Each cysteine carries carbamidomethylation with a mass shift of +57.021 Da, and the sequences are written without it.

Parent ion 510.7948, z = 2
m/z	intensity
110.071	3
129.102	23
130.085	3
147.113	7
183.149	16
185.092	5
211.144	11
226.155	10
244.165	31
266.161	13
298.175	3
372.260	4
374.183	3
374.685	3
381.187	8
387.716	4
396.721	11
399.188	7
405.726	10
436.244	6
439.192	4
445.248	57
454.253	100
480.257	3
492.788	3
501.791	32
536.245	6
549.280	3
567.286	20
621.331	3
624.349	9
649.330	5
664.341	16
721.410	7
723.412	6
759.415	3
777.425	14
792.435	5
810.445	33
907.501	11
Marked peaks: 147.113 = y1, 244.165 = y2, 372.260 = y3, 624.349 = y5, 723.412 = y6, 810.445 = y7, 405.726 = y7++, 907.501 = y8, 454.253 = y8++, 211.144 = b2, 298.175 = b3, 649.330 = b6, 777.425 = b7, 129.102 = y1-H2O, 130.085 = y1-NH3, 226.155 = y2-H2O, 792.435 = y7-H2O, 396.721 = y7-H2O++, 445.248 = y8-H2O++, 759.415 = b7-H2O, 183.149 = a2, 621.331 = a6, 501.791 = p-H2O++, 185.092 = PS internal, 266.161 = HK internal, 381.187 = DHK internal, 399.188 = PSVD internal, 439.192 = SVDH internal, 480.257 = VDHK internal, 536.245 = PSVDH internal, 664.341 = PSVDHK internal, 110.071 = H immonium
ID: LPSVDHKPK
Match confidence: high, 99%
Modified residues: none
Formula: C46H77N13O13
Calculated mass: 1019.5764 Da
Precursor error: -1.3 ppm
Measured neutral mass: 1019.575 Da

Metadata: Recorded for this sample: run type: standard. Fragmentation | HCD. The peptides are synthetic standards.